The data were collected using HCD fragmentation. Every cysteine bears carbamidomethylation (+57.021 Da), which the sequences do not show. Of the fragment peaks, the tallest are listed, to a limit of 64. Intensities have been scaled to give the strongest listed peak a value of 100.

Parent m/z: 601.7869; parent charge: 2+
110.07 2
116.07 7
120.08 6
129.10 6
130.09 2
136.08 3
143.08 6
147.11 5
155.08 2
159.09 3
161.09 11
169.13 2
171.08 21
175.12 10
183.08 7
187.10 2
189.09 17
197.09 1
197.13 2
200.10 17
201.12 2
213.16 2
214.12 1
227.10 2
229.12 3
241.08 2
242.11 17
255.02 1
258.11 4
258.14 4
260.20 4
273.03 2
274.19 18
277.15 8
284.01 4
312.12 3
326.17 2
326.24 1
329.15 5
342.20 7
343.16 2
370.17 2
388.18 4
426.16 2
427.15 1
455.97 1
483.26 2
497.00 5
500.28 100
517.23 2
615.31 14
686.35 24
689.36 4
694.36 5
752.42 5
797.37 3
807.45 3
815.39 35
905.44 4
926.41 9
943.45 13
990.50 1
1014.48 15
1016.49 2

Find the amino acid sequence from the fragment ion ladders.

From precursor m/z 601.7869 and charge 2+, the neutral mass comes to 1201.559 Da.

Here is the y series, read from the C-terminus and starting from water plus a proton (19.018):
y1 175.12: +156.10 = R
y2 274.19: +99.07 = V
y4 500.28: +226.09 = perhaps E + P (order unknown)
y5 615.31: +115.03 = D
y6 686.35: +71.04 = A
y7 815.39: +129.04 = E
y8 943.45: +128.06 = Q
y9 1014.48: +71.03 = A
Step from the final y ion to the whole peptide (MH+): 188.09 = perhaps S + T (order unknown)

The b series goes from the N-terminus, and its starting value is a proton (1.007):
b2 189.09: +188.08 = perhaps S + T (order unknown)
b4 388.18: +199.09 = perhaps A + Q (order unknown)
b5 517.23: +129.05 = E

Reading, N- to C-terminus: <gap 188.08>AQEAD<gap 226.09>VR (unresolved stretches are given as masses).

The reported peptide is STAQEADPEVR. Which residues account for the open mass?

188.08: ST, 188.080 by calculation
226.09: PE, 226.095 by calculation
Peptide mass: 1201.557 Da (calculated).

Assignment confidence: very strong
Labelled peaks: y1 175.12 | y2 274.19 | y4 500.28 | y5 615.31 | y6 686.35 | y7 815.39 | y8 943.45 | y9 1014.48 | b2 189.09 | b4 388.18 | b5 517.23 | y4-NH3 483.26 | y7-H2O 797.37 | y8-NH3 926.41 | b2-H2O 171.08 | b3-H2O 242.11 | b4-H2O 370.17 | a2 161.09 | AQ internal 200.10 | EV-CO internal 201.12 | PE internal 227.10 | EV internal 229.12 | QE internal 258.11 | PEV internal 326.17 | AQE internal 329.15